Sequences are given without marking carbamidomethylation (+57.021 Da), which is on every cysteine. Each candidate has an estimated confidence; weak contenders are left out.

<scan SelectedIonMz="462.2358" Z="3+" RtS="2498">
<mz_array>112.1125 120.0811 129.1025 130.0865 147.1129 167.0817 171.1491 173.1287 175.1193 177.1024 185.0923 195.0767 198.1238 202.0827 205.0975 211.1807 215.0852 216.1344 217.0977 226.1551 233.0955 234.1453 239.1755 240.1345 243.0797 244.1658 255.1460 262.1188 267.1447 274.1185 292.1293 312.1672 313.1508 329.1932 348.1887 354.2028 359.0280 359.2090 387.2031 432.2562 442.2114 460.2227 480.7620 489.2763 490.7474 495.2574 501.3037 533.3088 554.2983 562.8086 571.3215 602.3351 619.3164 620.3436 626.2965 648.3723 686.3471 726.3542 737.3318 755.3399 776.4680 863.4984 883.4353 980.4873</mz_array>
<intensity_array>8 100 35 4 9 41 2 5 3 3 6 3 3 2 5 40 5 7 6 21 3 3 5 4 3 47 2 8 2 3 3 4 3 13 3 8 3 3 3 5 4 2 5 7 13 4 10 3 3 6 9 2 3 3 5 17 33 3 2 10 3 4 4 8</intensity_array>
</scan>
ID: EMFNSKFGSIPK (confidence 99%)
Formula: C63H97N15O18S | Calculated mass: 1383.6857 Da | Bonds covered: 8 of 11 | Protein match: N-acetylgalactosamine kinase (GALK2, Q01415) | Protein positions: 24-35 | Species: Homo sapiens | Neutral mass: 1383.686 Da
Annotation: [(120.08, "Imm-F"), (244.17, "y2"), (129.10, "y1-18"), (226.16, "y2-18"), (648.37, "y6"), (501.30, "y5"), (147.11, "y1"), (489.28, "y9^2"), (562.81, "y10^2"), (480.76, "y9-17^2"), (432.26, "y8^2"), (130.09, "y1-17"), (863.50, "y8"), (274.12, "internal-FGS-18"), (292.13, "internal-FGS"), (233.10, "a2"), (776.47, "y7"), (554.30, "y10-17^2"), (243.08, "b2-18"), (737.33, "b6")]

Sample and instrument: Taxonomy: Homo sapiens. The digestion used trypsin. Precursor fragmentation: HCD.